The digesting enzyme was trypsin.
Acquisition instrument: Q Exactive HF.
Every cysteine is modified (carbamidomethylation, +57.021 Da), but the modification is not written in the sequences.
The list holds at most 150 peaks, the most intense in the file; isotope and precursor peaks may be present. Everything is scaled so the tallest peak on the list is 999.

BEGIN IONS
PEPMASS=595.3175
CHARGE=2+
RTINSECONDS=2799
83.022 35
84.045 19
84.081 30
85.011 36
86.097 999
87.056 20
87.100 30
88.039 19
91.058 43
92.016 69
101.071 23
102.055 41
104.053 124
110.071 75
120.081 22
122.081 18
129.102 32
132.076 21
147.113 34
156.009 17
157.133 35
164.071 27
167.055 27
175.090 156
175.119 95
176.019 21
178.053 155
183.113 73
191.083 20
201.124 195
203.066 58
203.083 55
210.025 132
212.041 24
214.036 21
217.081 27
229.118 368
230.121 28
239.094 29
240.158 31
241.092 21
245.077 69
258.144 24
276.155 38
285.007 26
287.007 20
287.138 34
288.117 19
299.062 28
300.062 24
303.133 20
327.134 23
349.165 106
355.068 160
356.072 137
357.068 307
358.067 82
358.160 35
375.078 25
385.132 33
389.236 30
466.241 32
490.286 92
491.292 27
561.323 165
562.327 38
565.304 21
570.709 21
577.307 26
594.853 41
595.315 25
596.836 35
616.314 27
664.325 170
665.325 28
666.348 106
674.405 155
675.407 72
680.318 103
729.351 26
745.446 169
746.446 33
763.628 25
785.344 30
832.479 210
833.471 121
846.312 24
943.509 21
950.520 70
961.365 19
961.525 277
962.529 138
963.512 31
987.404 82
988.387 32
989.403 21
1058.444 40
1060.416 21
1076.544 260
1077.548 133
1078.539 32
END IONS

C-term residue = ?
Lysine, symbol K.

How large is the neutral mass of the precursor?
Result 1188.620 Da; calc: (m/z − 1.00728) × 2.

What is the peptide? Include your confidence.
IDESALATIEK (very strong)

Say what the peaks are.
84.045 immonium E-H2O
84.081 immonium K-NH3
86.097 immonium L/I
87.100 immonium L/I 13C
88.039 immonium D
102.055 immonium E
129.102 y1-H2O
147.113 y1
201.124 a2
217.081 ES internal
229.118 b2
230.121 b2 13C
245.077 DE internal
258.144 y2-H2O
276.155 y2
288.117 ESA internal
358.160 b3
389.236 y3
490.286 y4
491.292 y4 13C
561.323 y5
562.327 y5 13C
595.315 precursor(2+)
674.405 y6
675.407 y6 13C
745.446 y7
746.446 y7 13C
832.479 y8
943.509 y9-H2O
961.525 y9
962.529 y9 13C
1076.544 y10
1077.548 y10 13C

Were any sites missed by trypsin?
The peptide contains none.

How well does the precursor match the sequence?
A theoretical m/z of 595.3192 puts the error at -2.8 ppm.